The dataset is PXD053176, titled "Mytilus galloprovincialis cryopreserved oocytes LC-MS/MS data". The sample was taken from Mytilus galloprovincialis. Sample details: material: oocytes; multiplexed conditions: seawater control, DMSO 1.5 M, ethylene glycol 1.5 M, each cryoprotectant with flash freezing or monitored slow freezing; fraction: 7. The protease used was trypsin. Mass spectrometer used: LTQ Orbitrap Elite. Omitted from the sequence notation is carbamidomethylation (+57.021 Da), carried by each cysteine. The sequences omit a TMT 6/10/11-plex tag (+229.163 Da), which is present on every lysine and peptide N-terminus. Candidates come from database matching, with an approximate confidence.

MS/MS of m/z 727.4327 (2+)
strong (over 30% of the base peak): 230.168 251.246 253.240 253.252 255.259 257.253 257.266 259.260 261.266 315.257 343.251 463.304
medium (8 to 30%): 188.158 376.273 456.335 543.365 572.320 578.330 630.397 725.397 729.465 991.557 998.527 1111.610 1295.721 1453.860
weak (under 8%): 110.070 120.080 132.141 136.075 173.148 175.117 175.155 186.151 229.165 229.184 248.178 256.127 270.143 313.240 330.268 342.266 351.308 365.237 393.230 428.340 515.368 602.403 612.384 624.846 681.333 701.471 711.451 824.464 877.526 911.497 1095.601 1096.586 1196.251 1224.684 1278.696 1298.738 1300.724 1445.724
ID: LISSVFDSK
Reliability: 99%
Calculated monoisotopic mass: 1452.8594 Da
Mass error: -5.9 ppm
Source protein: Myosin I (MGAL_10B044592, A0A8B6F770)
Location: 502-510
Neutral mass: 1452.851 Da
Order not shown by the fragments: none
Fragment assignments: immonium F at 120.080, tag ion at 230.168, a1 at 315.257, b1 at 343.251, y1 at 376.273, a2 at 428.340, b2 at 456.335, y2 at 463.304, a3 at 515.368, b3 at 543.365, y3 at 578.330, a4 at 602.403, b4-H2O at 612.384, b4 at 630.397, a5 at 701.471, b5-H2O at 711.451, y4 at 725.397, b5 at 729.465, y5 at 824.464, y6 at 911.497, b7 at 991.557, y7 at 998.527, y8 at 1111.610, prec at 1453.860